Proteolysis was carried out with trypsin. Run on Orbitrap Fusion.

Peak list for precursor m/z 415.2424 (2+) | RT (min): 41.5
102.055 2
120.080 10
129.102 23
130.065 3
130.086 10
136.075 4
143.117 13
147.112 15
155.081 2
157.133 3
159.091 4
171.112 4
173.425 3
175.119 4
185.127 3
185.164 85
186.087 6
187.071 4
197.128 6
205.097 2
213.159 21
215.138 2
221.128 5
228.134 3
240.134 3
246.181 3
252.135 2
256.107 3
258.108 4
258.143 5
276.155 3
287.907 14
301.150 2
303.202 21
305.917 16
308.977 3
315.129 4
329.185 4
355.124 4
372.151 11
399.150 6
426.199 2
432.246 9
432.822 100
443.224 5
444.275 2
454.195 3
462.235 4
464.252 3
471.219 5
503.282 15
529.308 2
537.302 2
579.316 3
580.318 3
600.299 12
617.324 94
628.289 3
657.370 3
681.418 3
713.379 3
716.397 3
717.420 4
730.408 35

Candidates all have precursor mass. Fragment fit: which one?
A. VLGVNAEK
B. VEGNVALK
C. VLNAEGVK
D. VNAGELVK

C
Matching the b and y ions to the spectrum gives 5 for A, 2 for B, 8 for C and 4 for D.

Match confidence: high
Interpreted peaks: 102.055 [immonium E]; 129.102 [y1-H2O]; 130.086 [y1-NH3]; 147.112 [y1]; 185.164 [a2]; 186.087 [int NA]; 187.071 [int EG]; 213.159 [b2]; 228.134 [int LN]; 246.181 [y2]; 258.108 [int AEG]; 303.202 [y3]; 315.129 [int NAE]; 372.151 [int NAEG]; 432.246 [y4]; 503.282 [y5]; 600.299 [y6-NH3]; 617.324 [y6]; 713.379 [y7-NH3]; 730.408 [y7]